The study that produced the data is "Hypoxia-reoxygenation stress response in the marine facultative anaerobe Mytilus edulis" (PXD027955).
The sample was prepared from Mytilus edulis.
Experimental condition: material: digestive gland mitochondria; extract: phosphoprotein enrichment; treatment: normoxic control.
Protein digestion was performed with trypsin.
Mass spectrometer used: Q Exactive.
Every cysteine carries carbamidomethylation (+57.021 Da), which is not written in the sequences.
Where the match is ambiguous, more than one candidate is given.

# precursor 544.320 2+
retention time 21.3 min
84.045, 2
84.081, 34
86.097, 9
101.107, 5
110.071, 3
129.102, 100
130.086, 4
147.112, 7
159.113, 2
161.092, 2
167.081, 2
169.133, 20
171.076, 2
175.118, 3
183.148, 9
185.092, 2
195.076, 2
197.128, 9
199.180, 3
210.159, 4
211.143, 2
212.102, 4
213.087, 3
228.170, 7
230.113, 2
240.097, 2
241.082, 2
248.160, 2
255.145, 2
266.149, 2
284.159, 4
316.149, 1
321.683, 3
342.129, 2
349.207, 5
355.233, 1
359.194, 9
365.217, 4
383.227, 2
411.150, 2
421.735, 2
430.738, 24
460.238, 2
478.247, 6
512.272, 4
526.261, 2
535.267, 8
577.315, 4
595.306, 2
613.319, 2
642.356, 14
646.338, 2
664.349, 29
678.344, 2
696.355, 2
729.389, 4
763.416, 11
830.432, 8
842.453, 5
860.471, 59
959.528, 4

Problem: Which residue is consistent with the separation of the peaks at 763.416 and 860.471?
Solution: The distance between the peaks is 97.055, which fits the residue mass of proline (P), 97.053.

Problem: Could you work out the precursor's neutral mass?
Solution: With 1.00728 as the proton mass, (m/z − 1.00728) × 2 = 1086.625 Da.

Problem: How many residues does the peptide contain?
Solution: 10 residues in total.

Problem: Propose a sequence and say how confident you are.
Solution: KVPVSVETTK
Conf.: 0.99
Runners-up: -

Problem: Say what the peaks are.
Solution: 84.045 is imm E-H2O | 84.081 is imm K-NH3 | 101.107 is a1 | 129.102 is y1-H2O | 130.086 is y1-NH3 | 147.112 is y1 | 210.159 is b2-H2O | 211.143 is b2-NH3 | 228.170 is b2 | 248.160 is y2 | 266.149 is int. PVS-H2O | 284.159 is int. PVS | 316.149 is int. SVE | 349.207 is y3 | 383.227 is int. VPVS | 421.735 is y8-H2O 2+ | 430.738 is y8 2+ | 460.238 is y4-H2O | 478.247 is y4 | 512.272 is int. PVSVE | 577.315 is y5 | 613.319 is int. PVSVET | 646.338 is y6-H2O | 664.349 is y6 | 763.416 is y7 | 842.453 is y8-H2O | 860.471 is y8

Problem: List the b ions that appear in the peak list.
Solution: b2.